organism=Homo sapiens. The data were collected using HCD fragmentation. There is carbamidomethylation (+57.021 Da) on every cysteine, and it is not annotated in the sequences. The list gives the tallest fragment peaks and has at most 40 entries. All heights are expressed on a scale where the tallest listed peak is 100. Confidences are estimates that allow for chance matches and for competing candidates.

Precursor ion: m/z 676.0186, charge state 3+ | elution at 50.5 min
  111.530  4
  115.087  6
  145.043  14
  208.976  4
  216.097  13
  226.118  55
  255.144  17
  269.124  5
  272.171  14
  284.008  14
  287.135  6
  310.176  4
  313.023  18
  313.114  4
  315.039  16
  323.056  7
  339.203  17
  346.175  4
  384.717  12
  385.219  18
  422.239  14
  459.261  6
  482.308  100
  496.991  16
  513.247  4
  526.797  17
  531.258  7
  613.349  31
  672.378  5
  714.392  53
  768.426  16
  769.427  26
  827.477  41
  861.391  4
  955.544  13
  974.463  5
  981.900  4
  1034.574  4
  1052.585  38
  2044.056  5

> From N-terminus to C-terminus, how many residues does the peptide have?
18 residues long.

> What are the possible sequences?
ASQMLDSQLPQLTMPLPR - 0.99

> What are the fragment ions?
272.17 y2; 482.31 y4; 613.35 y5; 714.39 y6; 827.48 y7; 955.54 y8; 1052.59 y9; 526.80 y9²⁺; 287.14 b3; 531.26 b5; 861.39 b8; 974.46 b9; 255.14 y2-NH3; 1034.57 y9-H2O; 269.12 b3-H2O; 513.25 b5-H2O; 216.10 SQ internal; 226.12 PQ internal; 339.20 QLP internal